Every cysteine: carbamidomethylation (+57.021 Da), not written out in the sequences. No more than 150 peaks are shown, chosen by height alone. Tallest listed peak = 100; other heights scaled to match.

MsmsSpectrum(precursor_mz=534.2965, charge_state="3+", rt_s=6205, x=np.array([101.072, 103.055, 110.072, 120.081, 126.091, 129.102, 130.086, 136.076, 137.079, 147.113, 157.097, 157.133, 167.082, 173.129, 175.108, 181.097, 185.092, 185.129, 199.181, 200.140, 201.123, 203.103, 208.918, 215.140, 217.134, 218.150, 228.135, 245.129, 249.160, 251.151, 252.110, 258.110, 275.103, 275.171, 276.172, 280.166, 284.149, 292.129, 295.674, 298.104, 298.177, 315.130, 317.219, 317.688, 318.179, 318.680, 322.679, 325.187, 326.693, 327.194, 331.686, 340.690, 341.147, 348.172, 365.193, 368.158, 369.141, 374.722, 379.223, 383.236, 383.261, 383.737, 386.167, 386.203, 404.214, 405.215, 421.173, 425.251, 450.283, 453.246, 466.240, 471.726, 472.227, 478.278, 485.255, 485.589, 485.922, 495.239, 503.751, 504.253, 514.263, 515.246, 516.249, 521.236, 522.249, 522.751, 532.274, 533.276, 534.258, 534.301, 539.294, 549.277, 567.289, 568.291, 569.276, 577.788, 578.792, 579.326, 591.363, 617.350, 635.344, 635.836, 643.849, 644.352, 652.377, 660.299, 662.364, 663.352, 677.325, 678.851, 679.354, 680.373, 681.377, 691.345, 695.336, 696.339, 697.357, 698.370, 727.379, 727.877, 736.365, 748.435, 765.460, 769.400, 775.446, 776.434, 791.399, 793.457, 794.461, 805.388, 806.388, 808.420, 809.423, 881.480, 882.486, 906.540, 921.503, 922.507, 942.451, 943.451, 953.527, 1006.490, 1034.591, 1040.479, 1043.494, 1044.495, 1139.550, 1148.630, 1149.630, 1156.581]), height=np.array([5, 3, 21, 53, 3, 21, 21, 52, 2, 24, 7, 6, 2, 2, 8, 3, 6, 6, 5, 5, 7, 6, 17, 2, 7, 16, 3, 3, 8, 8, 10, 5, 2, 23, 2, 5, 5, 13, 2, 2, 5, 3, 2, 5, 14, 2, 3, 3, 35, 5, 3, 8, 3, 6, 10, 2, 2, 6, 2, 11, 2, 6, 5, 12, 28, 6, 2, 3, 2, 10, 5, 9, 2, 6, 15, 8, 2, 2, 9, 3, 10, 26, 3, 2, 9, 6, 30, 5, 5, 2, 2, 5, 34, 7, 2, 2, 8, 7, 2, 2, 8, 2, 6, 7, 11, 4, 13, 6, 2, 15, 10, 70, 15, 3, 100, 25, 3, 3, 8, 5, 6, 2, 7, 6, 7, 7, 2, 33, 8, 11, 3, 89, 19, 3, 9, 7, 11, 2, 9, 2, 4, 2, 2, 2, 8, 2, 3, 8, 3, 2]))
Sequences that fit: {"TTLHNLLLYQEGAK": "99%"}
Mods: none; Calculated mass: 1599.8621 Da; Explained intensity: 67%; Backbone bonds with an ion: 11 of 13; From protein: Junction plakoglobin (JUP, P14923); Order not shown by the fragments: L3-H4
Ion assignments:
mz,ion
695.336,y6
808.420,y7
680.373,b6
136.076,immonium Y
567.289,b5
793.457,b7
532.274,y5
404.214,y4
515.246,y5-NH3
696.339,y6 M+1
147.113,y1
275.171,y3
130.086,y1-NH3
129.102,y1-H2O
110.072,immonium H
809.423,y7 M+1
218.150,y2
681.377,b6 M+1
662.364,b6-H2O
292.129,int(YQ)
386.203,y4-H2O
652.377,a6
921.503,y8
514.263,y5-H2O
365.193,int(LHN)
252.110,int(HN)
453.246,b4
251.151,int(LH)
794.461,b7 M+1
175.108,a2
340.690,b6 2+
1148.630,y10
775.446,b7-H2O
765.460,a7
568.291,b5 M+1
776.434,b7-NH3
201.123,y2-NH3
906.540,b8
185.092,b2-H2O
203.103,b2
348.172,y6 2+
405.215,int(LYQ)
663.352,b6-NH3
478.278,int(LHNL)
533.276,y5 M+1
284.149,b5 2+
549.277,b5-H2O
258.110,int(QE)
200.140,y2-H2O
101.072,immonium Q
386.167,int(QEGA)
298.177,b3-H2O
534.258,int(LYQE)
466.240,int(TLHN)
315.130,int(QEG)
516.249,y5-NH3 M+1
331.686,b6-H2O 2+
1149.630,y10 M+1
228.135,int(NL)
425.251,a4
421.173,int(YQE)
276.172,y3 M+1
1034.591,y9
137.079,immonium Y M+1
922.507,y8 M+1
215.140,int(TL)
539.294,a5
791.399,y7-NH3
677.325,y6-H2O

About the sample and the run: The sample comes from Homo sapiens. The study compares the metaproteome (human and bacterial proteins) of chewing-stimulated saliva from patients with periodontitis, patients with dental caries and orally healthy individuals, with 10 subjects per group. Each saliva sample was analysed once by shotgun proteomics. Experimental condition: material: stimulated saliva; extract: LysC and trypsin digest; method: nano-LC C18 reversed phase, Q Exactive HF, top12 DDA HCD. MS/MS fragmentation: HCD.